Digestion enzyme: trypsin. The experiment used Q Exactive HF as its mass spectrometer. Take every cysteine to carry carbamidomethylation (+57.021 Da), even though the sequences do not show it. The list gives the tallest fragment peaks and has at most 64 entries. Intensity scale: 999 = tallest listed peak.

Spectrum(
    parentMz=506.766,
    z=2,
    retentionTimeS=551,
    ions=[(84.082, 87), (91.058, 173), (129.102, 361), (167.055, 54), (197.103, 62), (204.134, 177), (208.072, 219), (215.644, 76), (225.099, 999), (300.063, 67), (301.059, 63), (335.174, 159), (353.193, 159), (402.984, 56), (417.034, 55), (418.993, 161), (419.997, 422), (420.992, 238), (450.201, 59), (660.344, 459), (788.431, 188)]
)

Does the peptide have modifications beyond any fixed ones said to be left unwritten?
Yes, namely deamidation on N6.

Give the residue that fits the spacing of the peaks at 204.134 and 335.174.
The residue mass of methionine (M) is 131.040, which matches the gap of 131.040.

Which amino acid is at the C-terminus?
That is lysine (K).

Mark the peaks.
204.134 (y2), 335.174 (y3), 450.201 (y4), 660.344 (y6), 788.431 (y7), 225.099 (b2), 353.193 (b3), 129.102 (y1-H2O), 197.103 (a2), 84.082 (imm(K-NH3))

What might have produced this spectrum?
SHKPLN[Deamidated]MGK
Confidence in the match: 0.99

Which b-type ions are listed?
b2 and b3.